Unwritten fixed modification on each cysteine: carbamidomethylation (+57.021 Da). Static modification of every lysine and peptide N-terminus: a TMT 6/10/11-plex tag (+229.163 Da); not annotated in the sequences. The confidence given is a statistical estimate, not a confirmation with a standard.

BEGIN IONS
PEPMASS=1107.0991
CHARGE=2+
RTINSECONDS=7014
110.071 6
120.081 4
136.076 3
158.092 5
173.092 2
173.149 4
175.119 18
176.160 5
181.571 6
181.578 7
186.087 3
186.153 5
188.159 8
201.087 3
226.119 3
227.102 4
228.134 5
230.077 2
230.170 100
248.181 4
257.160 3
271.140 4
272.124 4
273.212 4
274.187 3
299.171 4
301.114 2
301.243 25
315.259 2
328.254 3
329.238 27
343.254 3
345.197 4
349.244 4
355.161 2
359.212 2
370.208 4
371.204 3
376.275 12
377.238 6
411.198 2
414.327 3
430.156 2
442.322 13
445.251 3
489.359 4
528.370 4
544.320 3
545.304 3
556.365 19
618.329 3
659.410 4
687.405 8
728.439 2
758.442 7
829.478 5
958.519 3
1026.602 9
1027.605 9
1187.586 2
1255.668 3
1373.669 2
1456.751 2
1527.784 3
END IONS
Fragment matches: 175.119 -> y1 +R; 274.187 -> y2 +V; 445.251 -> y4 +GN; 544.320 -> y5 +V; 728.439 -> y7 +AI; 1026.602 -> y10 +ANI; 1255.668 -> y12 +ND; 329.238 -> b1 +V; 442.322 -> b2 +L; 556.365 -> b3 +N; 687.405 -> b4 +M; 758.442 -> b5 +A; 829.478 -> b6 +A; 958.519 -> b7 +E; 1187.586 -> b9 +ND; 158.092 -> y1-NH3; 257.160 -> y2-NH3; 371.204 -> y3-NH3; 301.243 -> a1; 414.327 -> a2; 528.370 -> a3; 659.410 -> a4; 271.140 -> int(VGN); 272.124 -> int(AAE); 299.171 -> int(ANI); 301.114 -> int(NDA); 370.208 -> int(ANIA); 430.156 -> int(AEND); 230.170 -> cleaved tag; 1027.605 -> y10 M+1
Ranking: {"VLNMAAENDANIAIVGNVR": "99%"}
Chemical formula: C91[13C]4H162N27[15N]O30S
Calculated mass: 2212.1837 Da
Intensity explained: 69%
Backbone bonds with an ion: 13 of 18
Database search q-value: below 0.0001
Protein match: Neurexin-1 (Nrxn1, Q9CS84)
Residues: 1314-1332
Taxon: Mus musculus
Order taken from the database: N8-D9, A10-I12, A13-I14, G16-N17

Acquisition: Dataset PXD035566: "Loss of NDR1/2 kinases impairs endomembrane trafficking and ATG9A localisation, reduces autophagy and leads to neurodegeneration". organism=Mus musculus. Peptides were generated by digestion with trypsin. How were the spectra acquired? On Orbitrap Eclipse, using HCD.